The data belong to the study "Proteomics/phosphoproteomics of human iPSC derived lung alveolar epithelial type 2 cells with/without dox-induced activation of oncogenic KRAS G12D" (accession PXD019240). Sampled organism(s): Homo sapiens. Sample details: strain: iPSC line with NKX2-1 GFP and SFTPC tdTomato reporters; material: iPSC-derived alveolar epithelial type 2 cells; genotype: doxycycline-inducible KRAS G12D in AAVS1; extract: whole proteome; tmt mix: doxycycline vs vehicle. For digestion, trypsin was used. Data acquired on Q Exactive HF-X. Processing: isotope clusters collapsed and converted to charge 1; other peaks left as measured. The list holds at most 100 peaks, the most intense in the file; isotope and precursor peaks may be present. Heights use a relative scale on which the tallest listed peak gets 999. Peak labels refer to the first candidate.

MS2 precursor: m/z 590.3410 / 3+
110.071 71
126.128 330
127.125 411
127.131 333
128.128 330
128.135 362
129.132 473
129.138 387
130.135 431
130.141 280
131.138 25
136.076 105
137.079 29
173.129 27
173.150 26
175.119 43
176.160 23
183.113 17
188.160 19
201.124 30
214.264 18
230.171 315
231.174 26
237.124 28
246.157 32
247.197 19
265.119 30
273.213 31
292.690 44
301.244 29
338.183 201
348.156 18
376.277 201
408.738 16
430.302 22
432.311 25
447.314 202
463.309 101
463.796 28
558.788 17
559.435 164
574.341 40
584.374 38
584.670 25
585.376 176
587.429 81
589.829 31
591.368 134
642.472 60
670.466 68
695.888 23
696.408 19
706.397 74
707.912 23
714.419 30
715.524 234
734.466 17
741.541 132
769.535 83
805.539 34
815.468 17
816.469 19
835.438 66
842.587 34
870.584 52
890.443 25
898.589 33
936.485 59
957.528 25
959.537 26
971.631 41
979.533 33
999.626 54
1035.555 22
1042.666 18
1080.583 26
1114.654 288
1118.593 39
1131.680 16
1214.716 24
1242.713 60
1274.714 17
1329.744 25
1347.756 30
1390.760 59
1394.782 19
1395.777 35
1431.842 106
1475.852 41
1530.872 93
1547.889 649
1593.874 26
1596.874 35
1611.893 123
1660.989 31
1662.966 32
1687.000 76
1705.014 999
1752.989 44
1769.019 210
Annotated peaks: 376.277 y1 +K(tmt), 463.309 y2 +S, 706.397 y4 +DQ, 835.438 y5 +E, 936.485 y6 +T, 1035.555 y7 +V, 587.429 b1 +(tmt)-K(tmt), 734.466 b2 +M(ox), 574.341 y3-NH3, 1118.593 y8-CH4SO, 670.466 b2-CH4SO, 769.535 b3-CH4SO, 870.584 b4-CH4SO, 999.626 b5-CH4SO, 1114.654 b6-CH4SO, 1242.713 b7-CH4SO, 1329.744 b8-CH4SO, 559.435 a1, 805.539 a3, 584.670 prec-NH3 3+, 1769.019 prec, 230.171 intact tag, 126.128 reporter ion, 127.125 reporter ion, 127.131 reporter ion, 128.128 reporter ion, 128.135 reporter ion, 129.132 reporter ion, 129.138 reporter ion, 130.135 reporter ion, 130.141 reporter ion, 131.138 reporter ion, 231.174 intact tag isotope
ID: (tmt)-K(tmt)M(ox)VTEDQSK(tmt) (probable, 90%)
Formula: C67[13C]12H136N15[15N]3O24S; Calculated monoisotopic mass: 1768.0009 Da; Error: +0.1 ppm; Matched intensity: 53%; From protein: Large ribosomal subunit protein mL39 (MRPL39, Q9NYK5); Precursor neutral mass: 1768.001 Da